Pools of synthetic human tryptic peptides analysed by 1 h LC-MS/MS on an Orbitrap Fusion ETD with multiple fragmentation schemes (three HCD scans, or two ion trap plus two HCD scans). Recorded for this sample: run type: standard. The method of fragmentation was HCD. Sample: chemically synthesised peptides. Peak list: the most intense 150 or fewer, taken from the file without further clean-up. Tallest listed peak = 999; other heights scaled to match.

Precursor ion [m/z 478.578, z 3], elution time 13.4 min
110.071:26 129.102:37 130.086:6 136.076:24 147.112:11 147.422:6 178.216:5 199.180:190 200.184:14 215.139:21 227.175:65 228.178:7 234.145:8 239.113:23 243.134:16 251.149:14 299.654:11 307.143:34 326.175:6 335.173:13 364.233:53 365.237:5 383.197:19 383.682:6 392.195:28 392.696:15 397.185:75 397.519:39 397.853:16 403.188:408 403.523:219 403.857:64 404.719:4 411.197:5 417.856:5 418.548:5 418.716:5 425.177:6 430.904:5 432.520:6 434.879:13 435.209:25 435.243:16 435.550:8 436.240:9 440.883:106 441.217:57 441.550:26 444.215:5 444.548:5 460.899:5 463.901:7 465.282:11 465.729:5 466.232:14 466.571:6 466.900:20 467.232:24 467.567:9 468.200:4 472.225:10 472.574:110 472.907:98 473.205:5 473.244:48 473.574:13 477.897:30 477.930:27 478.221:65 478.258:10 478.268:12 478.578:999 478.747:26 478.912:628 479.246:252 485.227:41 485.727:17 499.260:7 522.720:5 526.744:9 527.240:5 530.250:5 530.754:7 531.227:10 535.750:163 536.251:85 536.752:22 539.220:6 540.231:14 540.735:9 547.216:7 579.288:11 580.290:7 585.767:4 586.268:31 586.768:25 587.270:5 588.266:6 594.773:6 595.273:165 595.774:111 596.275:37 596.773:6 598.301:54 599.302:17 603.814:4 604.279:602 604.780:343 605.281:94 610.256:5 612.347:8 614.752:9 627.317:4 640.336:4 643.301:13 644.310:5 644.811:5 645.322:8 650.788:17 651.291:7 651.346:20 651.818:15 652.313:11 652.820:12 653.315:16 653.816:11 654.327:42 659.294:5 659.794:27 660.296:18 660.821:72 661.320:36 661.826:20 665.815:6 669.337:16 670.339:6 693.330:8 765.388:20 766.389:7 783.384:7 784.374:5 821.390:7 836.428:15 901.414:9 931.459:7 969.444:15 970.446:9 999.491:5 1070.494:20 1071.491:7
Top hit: IIHTGENAYKC[Carbamidomethyl]K, very strong
Modifications: carbamidomethylation on C11; Chemical formula: C62H100N18O19S; Monoisotopic mass: 1432.7133 Da; Share of listed intensity explained: 85%; Bonds covered: 10 of 11; Stretches of unproven order: G5-E6
Assignments: y1 (147.112), y2 (307.143), y4 (598.301), y4 2+ (299.654), y5 (669.337), y5 2+ (335.173), y6 (783.384), y6 2+ (392.195), y8 (969.444), y8 2+ (485.227), y9 (1070.494), y9 2+ (535.750), y10 2+ (604.279), y10 3+ (403.188), y11 2+ (660.821), y11 3+ (440.883), b2 (227.175), b3 (364.233), b4 (465.282), b6 (651.346), b6 2+ (326.175), b7 (765.388), b7 2+ (383.197), b8 (836.428), b8 2+ (418.716), b9 (999.491), y1-H2O (129.102), y1-NH3 (130.086), y4-H2O (580.290), y6-NH3 2+ (383.682), y9-H2O 2+ (526.744), y10-H2O 2+ (595.273), y11-H2O 2+ (651.818), a2 (199.180), prec-H2O 3+ (472.574), prec 3+ (478.578), HT internal (239.113), IH internal (251.149), HTGE internal (425.177), immonium H (110.071), immonium Y (136.076), a2 M+1 (200.184), b2 M+1 (228.178), b3 M+1 (365.237), y6 2+ M+1 (392.696), y10 3+ M+1 (403.523), y10 3+ M+2 (403.857), y11 3+ M+1 (441.217), y11 3+ M+2 (441.550), prec-H2O 3+ M+1 (472.907), prec-H2O 3+ M+2 (473.244), prec-H2O 3+ M+3 (473.574), prec 3+ M+1 (478.912), prec 3+ M+2 (479.246), y8 2+ M+1 (485.727), y9 2+ M+1 (536.251), y9 2+ M+2 (536.752), y10-H2O 2+ M+1 (595.774), y10-H2O 2+ M+2 (596.275), y10-H2O 2+ M+3 (596.773), y4 M+1 (599.302), y10 2+ M+1 (604.780), y10 2+ M+2 (605.281), y11 2+ M+1 (661.320), y11 2+ M+2 (661.826), y5 M+1 (670.339), b7 M+1 (766.389), y8 M+1 (970.446), y9 M+1 (1071.491)